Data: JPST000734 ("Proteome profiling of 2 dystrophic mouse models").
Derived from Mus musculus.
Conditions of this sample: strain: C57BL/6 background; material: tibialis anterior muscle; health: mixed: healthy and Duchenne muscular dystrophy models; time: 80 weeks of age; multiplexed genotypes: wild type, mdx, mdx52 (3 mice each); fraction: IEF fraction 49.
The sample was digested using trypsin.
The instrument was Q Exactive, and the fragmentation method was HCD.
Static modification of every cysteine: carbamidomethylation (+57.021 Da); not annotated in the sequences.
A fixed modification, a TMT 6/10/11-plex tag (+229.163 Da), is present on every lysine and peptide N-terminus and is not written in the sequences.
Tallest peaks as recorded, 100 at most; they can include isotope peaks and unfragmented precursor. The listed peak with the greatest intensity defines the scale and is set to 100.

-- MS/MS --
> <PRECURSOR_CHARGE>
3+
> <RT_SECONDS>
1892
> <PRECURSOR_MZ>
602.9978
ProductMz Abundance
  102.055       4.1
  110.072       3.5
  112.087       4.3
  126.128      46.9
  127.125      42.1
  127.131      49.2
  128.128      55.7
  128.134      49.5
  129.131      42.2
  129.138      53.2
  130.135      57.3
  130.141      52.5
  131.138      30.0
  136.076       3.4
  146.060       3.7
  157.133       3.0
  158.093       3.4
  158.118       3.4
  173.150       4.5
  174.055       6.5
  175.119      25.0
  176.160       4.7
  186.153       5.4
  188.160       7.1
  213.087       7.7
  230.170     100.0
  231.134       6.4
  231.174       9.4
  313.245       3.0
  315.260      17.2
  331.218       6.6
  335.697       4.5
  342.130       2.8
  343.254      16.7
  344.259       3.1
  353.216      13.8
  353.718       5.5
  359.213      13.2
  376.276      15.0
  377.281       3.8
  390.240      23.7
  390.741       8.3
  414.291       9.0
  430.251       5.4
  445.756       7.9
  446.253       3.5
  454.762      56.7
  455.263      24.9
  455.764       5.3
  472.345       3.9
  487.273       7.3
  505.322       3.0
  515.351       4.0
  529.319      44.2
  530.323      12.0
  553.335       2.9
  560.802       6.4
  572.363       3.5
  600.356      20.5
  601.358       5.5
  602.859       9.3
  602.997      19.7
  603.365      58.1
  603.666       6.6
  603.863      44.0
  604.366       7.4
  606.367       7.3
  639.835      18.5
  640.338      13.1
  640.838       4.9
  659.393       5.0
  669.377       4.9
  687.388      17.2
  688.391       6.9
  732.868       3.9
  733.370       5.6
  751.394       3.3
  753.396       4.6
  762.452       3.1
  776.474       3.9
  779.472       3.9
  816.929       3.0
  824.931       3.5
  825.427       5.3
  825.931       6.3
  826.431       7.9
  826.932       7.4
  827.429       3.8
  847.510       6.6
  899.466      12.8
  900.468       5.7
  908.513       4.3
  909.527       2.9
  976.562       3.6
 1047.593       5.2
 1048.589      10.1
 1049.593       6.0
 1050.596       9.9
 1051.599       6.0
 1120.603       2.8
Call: IADASPDEGW(+3.99)KR
Confidence in the match: probable, 90%
Modified residues: oxidation to kynurenine on W10
Calculated monoisotopic mass: 1805.9678 Da
Precursor mass error: +2.1 ppm
Matched intensity: 75%
Backbone bonds with an ion: 8 of 11
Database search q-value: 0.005
Taxon: Mus musculus
Observed mass: 1805.972 Da
Residues the ladder does not order: P6-D7, G9-K11
Assigned peaks: cleaved tag 230.170 | tag reporter 130.135 | y5++ 454.762 | tag reporter 128.128 | tag reporter 129.138 | tag reporter 130.141 | tag reporter 128.134 | tag reporter 127.131 | tag reporter 126.128 | b3 529.319 | tag reporter 129.131 | tag reporter 127.125 | tag reporter 131.138 | y1 175.119 | y5++ isotope 455.263 | y4++ 390.240 | b4 600.356 | precursor+++ 602.997 | y9++ 639.835 | a1 315.260 | b5 687.388 | b1 343.254 | y3-NH3++ 353.216 | y9++ isotope 640.338 | b7 899.466 | b3 isotope 530.323 | cleaved tag isotope 231.174 | b2 414.291 | y4++ isotope 390.741 | y5-H2O++ 445.756 | int PD 213.087 | b5 isotope 688.391 | y7++ 560.802 | b7 isotope 900.468 | y11++ isotope 733.370 | y3-NH3++ isotope 353.718 | b4 isotope 601.358 | y5++ 2nd isotope 455.764 | a5 659.393 | b5-H2O 669.377 | y9++ 2nd isotope 640.838 | imm. R-NH3 112.087 | y5 908.513 | imm. E 102.055 | y2-NH3 515.351 | y4 779.472 | y11++ 732.868 | y5-H2O++ isotope 446.253 | a4 572.363 | y1-NH3 158.093 | b1 isotope 344.259 | y4-NH3 762.452 | b11++ 816.929 | int PDE 342.130 | y7 1120.603